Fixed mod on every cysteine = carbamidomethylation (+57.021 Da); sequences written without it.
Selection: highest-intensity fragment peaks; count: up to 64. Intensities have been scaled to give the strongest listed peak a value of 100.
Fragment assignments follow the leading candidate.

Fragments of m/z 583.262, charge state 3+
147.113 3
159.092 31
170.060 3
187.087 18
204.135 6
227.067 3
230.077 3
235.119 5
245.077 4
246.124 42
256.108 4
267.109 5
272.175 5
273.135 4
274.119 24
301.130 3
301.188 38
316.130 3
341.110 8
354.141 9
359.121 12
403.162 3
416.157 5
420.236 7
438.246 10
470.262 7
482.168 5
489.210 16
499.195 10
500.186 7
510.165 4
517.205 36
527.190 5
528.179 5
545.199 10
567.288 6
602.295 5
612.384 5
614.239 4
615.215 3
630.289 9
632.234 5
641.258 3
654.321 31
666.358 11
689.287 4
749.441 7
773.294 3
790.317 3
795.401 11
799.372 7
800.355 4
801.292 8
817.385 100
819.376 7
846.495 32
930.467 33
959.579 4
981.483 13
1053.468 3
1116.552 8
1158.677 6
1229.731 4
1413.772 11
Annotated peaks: 147.113: y1, 159.092: imm. W, 204.135: y2, 227.067: int. ED-H2O, 230.077: int. DN, 235.119: int. HP, 245.077: int. ED, 246.124: a2, 256.108: b2-H2O, 267.109: int. EH, 273.135: int. NW-CO, 274.119: b2, 301.130: int. NW, 301.188: y3, 316.130: int. WE, 341.110: int. EDN-H2O, 354.141: int. SEH, 359.121: int. EDN, 403.162: b3, 416.157: int. DNW, 420.236: y4-H2O, 438.246: y4, 517.205: int. YSEH, 545.199: int. WEDN, 567.288: y5, 632.234: b5, 654.321: y6, 799.372: y7-H2O, 800.355: y7-NH3, 801.292: b6-NH3, 817.385: y7, 930.467: y8, 1116.552: y9
Possible sequences: {"SWEDNWIYSEHPGK": "firm, 98%"}
Modifications: none | Calculated monoisotopic mass: 1746.7638 Da | Explained intensity: 68% | Order not shown by the fragments: S1-W2, D4-N5

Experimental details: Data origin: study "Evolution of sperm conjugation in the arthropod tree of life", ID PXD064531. Spermatostyles microdissected from seminal vesicles, sperm removed, solubilised in Laemmli buffer, separated by SDS-PAGE into 4 slices, in-gel trypsin digestion; nanoLC C18 90 min gradient on Orbitrap Fusion Lumos, data-dependent top-20 CID MS/MS. The digesting enzyme was trypsin. The spectra were recorded on Orbitrap Fusion Lumos.